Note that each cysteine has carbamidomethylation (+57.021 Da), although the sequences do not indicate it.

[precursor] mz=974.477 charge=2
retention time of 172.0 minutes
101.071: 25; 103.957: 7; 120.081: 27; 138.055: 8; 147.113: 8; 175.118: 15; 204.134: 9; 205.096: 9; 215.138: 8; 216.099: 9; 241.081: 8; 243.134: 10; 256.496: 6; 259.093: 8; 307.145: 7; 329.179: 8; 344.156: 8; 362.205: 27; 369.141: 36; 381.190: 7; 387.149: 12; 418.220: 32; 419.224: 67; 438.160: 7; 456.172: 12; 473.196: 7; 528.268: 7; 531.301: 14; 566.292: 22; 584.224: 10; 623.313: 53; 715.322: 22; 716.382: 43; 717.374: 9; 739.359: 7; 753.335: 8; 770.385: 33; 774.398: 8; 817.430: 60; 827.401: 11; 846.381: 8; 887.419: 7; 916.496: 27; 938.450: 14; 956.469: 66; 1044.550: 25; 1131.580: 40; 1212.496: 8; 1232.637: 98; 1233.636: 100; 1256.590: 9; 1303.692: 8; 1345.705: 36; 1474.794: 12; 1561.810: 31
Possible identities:
- EEQSQITSQVTGQIGWR with an M+1 precursor (low)
- EEQSQ(+0.98)ITSQVTGQIGWR (low)
Protein match: AP-2 complex subunit mu (AP2M1, Q96CW1) | Taxon: Homo sapiens | Observed mass: 1946.939 Da (M+1 peak)
Peaks accounted for (best match): 1233.636 y11+ iso1, 1232.637 y11+, 817.430 y7+, 716.382 y6+, 1131.580 y10+, 1345.705 y12+, 369.141 b3-H2O+, 418.220 y3+, 916.496 y8+, 1044.550 y9+, 101.071 imm Q, 715.322 b6+, 566.292 y10++, 175.118 y1+, 531.301 y4+, 456.172 b4-H2O+, 387.149 b3+, 584.224 b5-H2O+, 216.099 int(QS), 344.156 int(QSQ), 215.138 int(IT), 241.081 b2-H2O+, 259.093 b2+, 329.179 int(SQI), 473.196 int(EQSQ)

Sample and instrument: Biological source: Homo sapiens. Conditions of this sample: fraction: 06. For digestion, trypsin was used. Acquired with HCD fragmentation.